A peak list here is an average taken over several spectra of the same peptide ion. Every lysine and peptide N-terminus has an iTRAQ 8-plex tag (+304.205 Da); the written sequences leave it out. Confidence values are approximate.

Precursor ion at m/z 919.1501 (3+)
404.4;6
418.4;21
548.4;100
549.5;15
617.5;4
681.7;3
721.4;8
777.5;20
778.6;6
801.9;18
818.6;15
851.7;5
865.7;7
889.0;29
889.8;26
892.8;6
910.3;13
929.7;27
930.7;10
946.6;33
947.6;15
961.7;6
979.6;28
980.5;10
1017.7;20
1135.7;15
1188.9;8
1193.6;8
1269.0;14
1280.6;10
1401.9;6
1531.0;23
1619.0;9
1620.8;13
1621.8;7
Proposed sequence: IAQQALSPENTYGVDSGGDPK
Match probability: 0.90
Next best: none close
PTMs: only the fixed ones
Calculated mass: 2754.4286 Da
Residues the ladder does not order: A2-Q3, Q4-L6, S7-Y12, G13-V14, G17-D19, P20-K21
Peak identities: 418.4 b1 | 548.4 y2 | 549.5 y2 isotope | 617.5 b3 | 777.5 y5 | 778.6 y5 isotope | 801.9 b12-H2O++ | 889.0 b14++ | 929.7 b6 | 930.7 b6 isotope | 946.6 b15++ | 979.6 y7 | 980.5 y7 isotope | 1135.7 y9 | 1620.8 b12 | 1621.8 b12 isotope

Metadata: Source organism: Arabidopsis thaliana. Precursors were fragmented using CID. Fragments were measured at unit resolution, so match them within 0.5 m/z.